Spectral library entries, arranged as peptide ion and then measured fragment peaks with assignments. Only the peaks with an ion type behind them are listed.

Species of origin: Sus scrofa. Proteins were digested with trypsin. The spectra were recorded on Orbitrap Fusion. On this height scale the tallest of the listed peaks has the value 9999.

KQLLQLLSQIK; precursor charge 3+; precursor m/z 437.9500
120.0815 (2131) [b2-H2O++]
260.1974 (1375) [y2]
370.2474 (3909) [b3]
475.2911 (9999) [y4]
483.3315 (5718) [b4]
588.3742 (6970) [y5]
594.3676 (1921) [b5-NH3]
611.3901 (3734) [b5]
701.4636 (4226) [y6]
724.4782 (1935) [b6]
Reliability: 0.99

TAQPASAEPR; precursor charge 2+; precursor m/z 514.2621
101.0717 (2856) [Q immonium]
102.0559 (243) [E immonium]
112.0878 (182) [R-NH3 immonium]
141.0673 (153) [int(AS-H2O)]
141.1040 (196) [int(PA-CO)]
145.0983 (1771) [a2]
159.0775 (232) [int(AS)]
169.0976 (248) [int(PA)]
173.0935 (1695) [b2]
175.1207 (655) [y1]
200.1044 (274) [int(AQ)]
254.1654 (175) [y2-H2O]
255.1484 (360) [y2-NH3]
256.1318 (191) [int(PAS)]
272.1745 (3139) [y2]
301.1542 (539) [b3]
327.1705 (198) [int(PASA)]
364.1952 (658) [y7++]
401.2198 (302) [y3]
419.2197 (1355) [y8-H2O++]
456.2148 (254) [int(PASAE)]
472.2571 (595) [y4]
559.2901 (1327) [y5]
630.3273 (1411) [y6]
710.3544 (353) [y7-NH3]
727.3821 (9999) [y7]
838.4178 (631) [y8-NH3]
855.4398 (668) [y8]
Reliability: 0.99

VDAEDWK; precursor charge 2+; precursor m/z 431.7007
101.1086 (495) [K immonium]
129.1039 (8134) [y1-H2O]
130.0879 (2715) [y1-NH3]
147.1147 (5864) [y1]
159.0937 (4409) [W immonium]
187.1101 (3674) [a2]
215.1054 (3510) [b2]
298.1076 (500) [int(DAE-H2O)]
315.1848 (667) [y2-H2O]
316.1183 (3286) [int(DAE)]
316.1696 (1813) [y2-NH3]
333.1966 (9999) [y2]
448.2248 (2398) [y3]
559.2582 (694) [y4-H2O]
577.2691 (978) [y4]
648.3109 (2458) [y5]
763.3344 (4450) [y6]
Reliability: 0.99